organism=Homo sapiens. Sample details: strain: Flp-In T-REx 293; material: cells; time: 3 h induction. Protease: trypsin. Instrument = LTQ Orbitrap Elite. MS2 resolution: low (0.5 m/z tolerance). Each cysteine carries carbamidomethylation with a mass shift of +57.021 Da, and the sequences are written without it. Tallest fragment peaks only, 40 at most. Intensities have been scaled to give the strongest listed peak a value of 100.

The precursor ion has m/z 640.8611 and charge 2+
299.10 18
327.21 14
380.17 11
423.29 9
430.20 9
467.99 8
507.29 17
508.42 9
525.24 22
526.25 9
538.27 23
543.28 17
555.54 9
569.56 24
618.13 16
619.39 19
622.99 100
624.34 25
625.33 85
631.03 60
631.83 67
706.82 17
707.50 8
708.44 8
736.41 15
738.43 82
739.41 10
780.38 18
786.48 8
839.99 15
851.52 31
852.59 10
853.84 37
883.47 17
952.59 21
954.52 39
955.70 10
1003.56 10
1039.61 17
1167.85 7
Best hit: IGASTLLSDIER(+6.02)
Match probability: 0.99
Chemical formula: C48[13C]6H95N15O20
Calculated monoisotopic mass: 1279.7079 Da
Precursor error: -0.2 ppm
Intensity explained: 44%
Backbone bonds with an ion: 8 of 11
From protein: Deoxyribose-phosphate aldolase (DERA, Q9Y315)
Residues: 288-299
Stretches of unproven order: G2-A3, I10-R12
Fragment ions: y5 625.33; y6 738.43; precursor-H2O^2 631.83; y7 851.52; y4 538.27; b6-H2O 525.24; y8 952.59; b6 543.28; y9 1039.61; y7 isotope 852.59; y6 isotope 739.41; y3 423.29; b6-H2O isotope 526.25; b5 430.20; y11 1167.85